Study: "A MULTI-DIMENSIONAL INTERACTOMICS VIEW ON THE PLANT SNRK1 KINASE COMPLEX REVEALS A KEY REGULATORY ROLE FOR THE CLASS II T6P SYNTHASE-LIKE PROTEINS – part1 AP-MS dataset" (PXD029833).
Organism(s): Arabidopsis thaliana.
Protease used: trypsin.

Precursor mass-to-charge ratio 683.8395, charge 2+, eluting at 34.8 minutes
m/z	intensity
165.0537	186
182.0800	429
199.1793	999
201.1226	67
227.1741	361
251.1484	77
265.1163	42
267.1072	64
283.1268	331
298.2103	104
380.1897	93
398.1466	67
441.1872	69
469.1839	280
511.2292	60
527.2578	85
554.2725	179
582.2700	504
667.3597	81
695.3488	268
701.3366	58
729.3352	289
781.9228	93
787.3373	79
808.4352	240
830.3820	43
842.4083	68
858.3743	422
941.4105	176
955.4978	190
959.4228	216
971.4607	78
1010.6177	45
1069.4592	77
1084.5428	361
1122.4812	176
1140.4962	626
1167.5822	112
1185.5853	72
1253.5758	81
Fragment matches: 182.0800 y1+ +Y | 283.1268 y2+ +T | 1069.4592 y8+ | 1140.4962 y9+ +A | 1253.5758 y10+ +I | 227.1741 b2+ +LI | 298.2103 b3+ +A | 695.3488 b6+ +MEH | 808.4352 b7+ +L | 955.4978 b8+ +F | 1084.5428 b9+ +E | 1185.5853 b10+ +T | 265.1163 y2-H2O+ | 1122.4812 y9-H2O+ | 1167.5822 b10-H2O+ | 199.1793 a2+ | 667.3597 a6+ | 251.1484 int(HL) | 267.1072 int(EH) | 380.1897 int(EHL) | 398.1466 int(MEH) | 469.1839 int(AMEH) | 511.2292 int(MEHL) | 527.2578 int(EHLF)
Putative peptide: LIAMEHLFETY 99%
PTMs: none | Formula: C64H95N13O18S | Monoisotopic mass: 1365.6639 Da | Explained intensity: 67% | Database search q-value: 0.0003 | Neutral mass: 1365.664 Da | Termini: one end was not made by the enzyme | Stretches of unproven order: M4-H6